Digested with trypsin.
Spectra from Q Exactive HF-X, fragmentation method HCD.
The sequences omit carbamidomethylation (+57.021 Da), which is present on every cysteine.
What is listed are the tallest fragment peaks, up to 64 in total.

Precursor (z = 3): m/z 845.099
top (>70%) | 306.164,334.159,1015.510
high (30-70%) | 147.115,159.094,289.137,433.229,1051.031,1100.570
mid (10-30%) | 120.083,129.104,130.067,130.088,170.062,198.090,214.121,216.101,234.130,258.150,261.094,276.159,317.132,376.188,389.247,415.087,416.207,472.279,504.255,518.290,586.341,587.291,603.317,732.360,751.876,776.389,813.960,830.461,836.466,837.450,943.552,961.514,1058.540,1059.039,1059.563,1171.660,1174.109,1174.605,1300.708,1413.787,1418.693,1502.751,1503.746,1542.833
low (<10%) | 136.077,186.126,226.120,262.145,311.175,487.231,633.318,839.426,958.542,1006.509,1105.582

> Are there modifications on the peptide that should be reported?
No, none to report.

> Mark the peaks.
[(147.115, "y1+"), (262.145, "y2+"), (376.188, "y3+"), (603.317, "y5+"), (732.360, "y6+"), (958.542, "y8+"), (1059.563, "y9+"), (1174.605, "y10+"), (1418.693, "y12+"), (1051.031, "y19++"), (1100.570, "y20++"), (1174.109, "y21++"), (334.159, "b2+"), (433.229, "b3+"), (504.255, "b4+"), (1015.510, "b18++"), (129.104, "y1-H2O+"), (130.088, "y1-NH3+"), (1006.509, "b18-H2O++"), (306.164, "a2+"), (839.426, "p-NH3+++"), (226.120, "APG internal"), (258.150, "KE internal"), (472.279, "TIKE internal"), (120.083, "F immonium"), (159.094, "W immonium")]

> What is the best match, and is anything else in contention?
  WFVAPGDTIKEDDTLLEVQNDK, secure